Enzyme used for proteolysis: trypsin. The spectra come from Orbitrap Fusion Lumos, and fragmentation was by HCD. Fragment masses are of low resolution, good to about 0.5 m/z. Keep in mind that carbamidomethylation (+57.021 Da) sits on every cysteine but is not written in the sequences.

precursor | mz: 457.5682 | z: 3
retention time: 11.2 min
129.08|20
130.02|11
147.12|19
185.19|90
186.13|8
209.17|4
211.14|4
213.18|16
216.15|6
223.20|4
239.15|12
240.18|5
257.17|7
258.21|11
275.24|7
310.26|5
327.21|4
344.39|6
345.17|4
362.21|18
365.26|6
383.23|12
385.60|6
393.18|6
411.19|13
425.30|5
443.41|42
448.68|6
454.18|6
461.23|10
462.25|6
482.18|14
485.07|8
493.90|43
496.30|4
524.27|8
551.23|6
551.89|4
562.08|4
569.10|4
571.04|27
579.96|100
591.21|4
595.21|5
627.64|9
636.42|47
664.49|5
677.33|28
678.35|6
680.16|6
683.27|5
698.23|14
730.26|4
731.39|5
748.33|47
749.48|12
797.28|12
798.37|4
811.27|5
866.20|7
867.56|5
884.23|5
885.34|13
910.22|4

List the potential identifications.
VIGDTHASEVSQK (firm)

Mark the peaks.
y(1)-18 at 129.08; y(1) at 147.12; a(2) at 185.19; b(2) at 213.18; y(2)-18 at 257.17; y(2)-17 at 258.21; y(2) at 275.24; y(3) at 362.21; y(8)(2+) at 443.41; y(4) at 461.23; y(9)(2+) at 493.90; y(10)(2+) at 551.23; y(11)(2+) at 579.96; y(12)(2+) at 636.42; y(6) at 677.33; y(6)+i at 678.35; y(7)-17 at 731.39; y(7) at 748.33; y(7)+i at 749.48; y(8) at 885.34